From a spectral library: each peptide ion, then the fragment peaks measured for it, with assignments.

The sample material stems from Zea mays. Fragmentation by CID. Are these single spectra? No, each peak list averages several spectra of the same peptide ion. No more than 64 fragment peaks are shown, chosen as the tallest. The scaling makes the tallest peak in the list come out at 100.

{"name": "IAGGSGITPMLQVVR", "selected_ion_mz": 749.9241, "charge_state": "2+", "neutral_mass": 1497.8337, "mass": [344.1875,355.1179,415.2234,425.2074,473.2301,480.2154,501.3064,526.2546,528.3062,538.2898,544.2681,548.2646,556.3014,602.2781,614.3916,625.3223,639.3359,653.3313,657.3482,693.3724,740.9081,741.8339,742.3225,747.3557,751.8546,756.3589,758.8763,804.4059,805.3961,815.8971,842.4794,860.4400,887.3982,903.4216,926.4404,943.5267,965.4792,1015.4609,1056.6112,1113.6305,1200.6613,1203.5453,1314.7057], "ab": [7,8,13,8,7,9,9,9,15,7,10,9,20,12,8,9,13,22,20,10,9,9,11,8,39,14,27,8,7,10,100,11,12,7,8,82,17,11,9,14,6,5,8], "assignment": ["","","","b6-H2O","","","y4","","a7","b7-H2O","","","b7","","y5","","b8-H2O","","b8","y14++","precursor-H2O++","","","","","","","","","","y7","","","","","y8","","","y9","y10","y11","","y13"]}
Posterior probability: 99%

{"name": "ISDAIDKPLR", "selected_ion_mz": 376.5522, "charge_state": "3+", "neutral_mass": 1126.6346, "mass": [227.1133,237.1189,270.1413,275.1874,288.2010,334.1823,368.2173,380.1402,384.2299,385.2502,386.2598,413.2428,464.2544,496.3077,512.9286,513.3410,514.7596,521.3776,569.4822,577.2871,585.3626,591.3093,611.3408,613.3592,628.3715,630.2477,633.4400,680.4031,698.4556,741.4509,742.4635,752.4506,795.4636,812.4880,813.5056,865.4496,909.4985], "ab": [8,13,10,18,5,10,6,13,13,24,25,10,17,12,1,42,2,6,2,7,10,9,10,5,100,2,3,14,5,40,16,11,11,30,8,5,8], "assignment": ["","","","","y2","","y3-NH3","","","y3","","","y8++","y4-NH3","","y4","","","","","","","y5-NH3","","y5","","","","","y6","y6 iso1","","y7-NH3","y7","","","y8-H2O"]}
Posterior probability: 99%